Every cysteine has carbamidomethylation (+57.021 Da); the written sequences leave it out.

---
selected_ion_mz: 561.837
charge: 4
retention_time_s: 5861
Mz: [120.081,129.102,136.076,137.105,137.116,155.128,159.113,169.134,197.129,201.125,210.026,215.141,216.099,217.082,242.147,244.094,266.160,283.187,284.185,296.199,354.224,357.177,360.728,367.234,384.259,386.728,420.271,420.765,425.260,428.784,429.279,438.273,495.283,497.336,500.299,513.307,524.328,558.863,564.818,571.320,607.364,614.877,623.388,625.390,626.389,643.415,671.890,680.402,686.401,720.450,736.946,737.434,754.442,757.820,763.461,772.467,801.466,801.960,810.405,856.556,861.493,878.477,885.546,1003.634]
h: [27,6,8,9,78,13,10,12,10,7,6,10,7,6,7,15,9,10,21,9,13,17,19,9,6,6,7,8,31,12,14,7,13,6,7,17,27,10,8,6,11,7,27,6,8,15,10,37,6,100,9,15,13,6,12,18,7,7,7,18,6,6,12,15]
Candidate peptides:
  K[Label:13C(6)15N(2)]K[Label:13C(6)15N(2)]ELQELNELFK[Label:13C(6)15N(2)]PVVAAQK[Label:13C(6)15N(2)]: very strong, 99%
Modified residues: a heavy SILAC label on K1, a heavy SILAC label on K2, a heavy SILAC label on K12 and a heavy SILAC label on K19; Elemental formula: C77[13C]24H170N18[15N]8O29; Calculated monoisotopic mass: 2243.3195 Da; Explained intensity: 80%; Cleavages seen: 15 of 18; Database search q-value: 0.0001; Protein: Zinc finger CCCH domain-containing protein 15 (ZC3H15, Q8WU90); Protein positions: 75-93; Organism: Homo sapiens; Neutral mass: 2243.319 Da
Assignments: 720.450 (y7) | 137.116 (b2^2) | 680.402 (y12^2) | 425.260 (y4) | 524.328 (y5) | 623.388 (y6) | 120.081 (imm(F)) | 284.185 (int. FK[Label:13C(6)15N(2)]) | 360.728 (y7^2) | 856.556 (y8) | 772.467 (b6) | 357.177 (int. ELN) | 643.415 (b5) | 244.094 (int. NE) | 1003.634 (y9) | 754.442 (b6-H2O) | 354.224 (y3) | 155.128 (y1) | 169.134 (int. PV-CO) | 885.546 (b7) | 428.784 (y8^2) | 607.364 (b15^3) | 671.890 (y12-NH3^2) | 283.187 (y2) | 197.129 (int. PV) | 558.863 (y10^2) | 215.141 (b5^3) | 736.946 (y13^2) | 266.160 (y2-NH3) | 367.234 (int. PVVA) | 296.199 (int. PVV) | 626.389 (b5-NH3) | 564.818 (b9^2) | 216.099 (int. NE-CO) | 420.271 (y8-NH3^2) | 614.877 (y11-NH3^2) | 801.466 (y14^2) | 500.299 (b8^2) | 438.273 (int. PVVAA) | 386.728 (b6^2) | 384.259 (b3-H2O) | 497.336 (b4-H2O) | 625.390 (b5-H2O)

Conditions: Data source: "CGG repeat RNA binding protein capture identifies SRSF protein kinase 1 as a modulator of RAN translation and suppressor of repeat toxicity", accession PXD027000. The sample material stems from Homo sapiens. Experimental condition: strain: HEK293T; material: cells; extract: FLAG pull-down of PP7-tagged RNA. Digestion of the proteins employed trypsin. Fragmentation was carried out by HCD, with Orbitrap Fusion as the instrument.